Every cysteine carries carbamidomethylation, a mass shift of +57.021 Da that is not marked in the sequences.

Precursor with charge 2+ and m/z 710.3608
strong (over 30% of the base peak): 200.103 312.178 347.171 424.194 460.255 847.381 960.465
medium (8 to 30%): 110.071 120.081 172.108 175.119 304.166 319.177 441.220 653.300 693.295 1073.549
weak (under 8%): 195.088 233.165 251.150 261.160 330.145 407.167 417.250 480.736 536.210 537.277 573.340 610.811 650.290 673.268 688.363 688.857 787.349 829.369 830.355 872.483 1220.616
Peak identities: imm(H) at 110.071 | imm(F) at 120.081 | a_2 at 172.108 | y_1 at 175.119 | internal HG at 195.088 | b_2 at 200.103 | internal FL-CO at 233.165 | internal IH at 251.150 | internal FL at 261.160 | y_2 at 312.178 | a_3 at 319.177 | b_3 at 347.171 | internal HGPD at 407.167 | y_7 2+ at 424.194 | y_3 at 441.220 | b_4 at 460.255 | y_8 2+ at 480.736 | y_9 2+ at 537.277 | b_5 at 573.340 | y_10 2+ at 610.811 | y_5 at 653.300 | y_6-NH3 at 693.295 | y_7-H2O at 829.369 | y_7-NH3 at 830.355 | y_7 at 847.381 | y_8 at 960.465 | y_9 at 1073.549 | y_10 at 1220.616
Sequence: [Carbamyl]-GVFLIHGPDEHR (0.99)
Modifications: carbamylation on the N-terminus
Formula: C63H94N20O18
Mass error: +1.1 ppm
Backbone bonds with an ion: 8 of 11
From protein: Mannosyl-oligosaccharide 1,2-alpha-mannosidase IB (MAN1A2, O60476)
Residues: 88-99
Protein's organism: Homo sapiens
Neutral mass: 1418.707 Da
Residues whose order the peaks leave open: G1-V2, H6-G7, P8-D9

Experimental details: The sample material stems from Homo sapiens. Recorded for this sample: clinical group: histologically normal; time: fetal; material: placenta; extract: basic reversed-phase peptide fractionation; method: basic reversed-phase fractionation, LTQ Orbitrap Elite; fraction: 22. Precursor fragmentation: HCD.